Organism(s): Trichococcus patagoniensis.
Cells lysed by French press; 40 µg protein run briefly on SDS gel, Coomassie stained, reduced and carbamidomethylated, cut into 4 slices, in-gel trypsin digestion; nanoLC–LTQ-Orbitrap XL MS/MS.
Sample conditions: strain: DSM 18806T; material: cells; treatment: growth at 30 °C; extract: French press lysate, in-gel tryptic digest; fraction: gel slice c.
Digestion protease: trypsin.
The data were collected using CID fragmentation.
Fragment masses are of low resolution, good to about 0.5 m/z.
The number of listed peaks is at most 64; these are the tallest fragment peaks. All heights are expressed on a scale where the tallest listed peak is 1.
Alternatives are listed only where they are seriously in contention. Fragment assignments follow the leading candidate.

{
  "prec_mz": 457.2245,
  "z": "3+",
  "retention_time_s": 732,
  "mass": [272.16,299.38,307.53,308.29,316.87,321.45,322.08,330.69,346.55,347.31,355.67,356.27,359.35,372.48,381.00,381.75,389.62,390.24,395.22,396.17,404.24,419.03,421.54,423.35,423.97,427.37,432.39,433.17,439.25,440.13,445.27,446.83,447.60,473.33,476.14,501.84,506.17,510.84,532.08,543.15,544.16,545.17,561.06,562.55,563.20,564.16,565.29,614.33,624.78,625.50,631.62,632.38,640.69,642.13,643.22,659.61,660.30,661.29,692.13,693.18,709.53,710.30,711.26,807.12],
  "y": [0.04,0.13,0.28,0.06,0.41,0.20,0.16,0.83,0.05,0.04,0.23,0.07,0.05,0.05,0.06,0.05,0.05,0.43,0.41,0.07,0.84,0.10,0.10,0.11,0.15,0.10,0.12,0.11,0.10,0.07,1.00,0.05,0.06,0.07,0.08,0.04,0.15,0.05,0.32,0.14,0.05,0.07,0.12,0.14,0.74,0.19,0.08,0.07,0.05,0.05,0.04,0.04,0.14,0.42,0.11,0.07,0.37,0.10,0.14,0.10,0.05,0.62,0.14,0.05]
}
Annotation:
ion	m/z
b5²⁺	330.69
y7²⁺	355.67
b6-H2O²⁺	395.22
b6²⁺	404.24
y4	419.03
b8²⁺	476.14
y5	506.17
b4-H2O or y10²⁺	543.15
y6-H2O	545.17
b4	561.06
y6	563.20
y6 iso1	564.16
b11²⁺	640.69
b5	660.30
b5 iso1	661.29
y7	710.30
y7 iso1	711.26
Suggested sequence: ERM(ox)QVFGSSNKA
Confidence: high, 99%
Calculated monoisotopic mass: 1368.6456 Da | Matched intensity: 46% | Backbone bonds with an ion: 6 of 11 | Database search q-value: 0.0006 | From protein: Fructose-bisphosphate aldolase (C8U37_11733, A0A2T5IF45) | Residues: 274-285 | Taxon: Trichococcus patagoniensis | Observed mass: 1368.652 Da | Order taken from the database: E1-Q4, S9-K11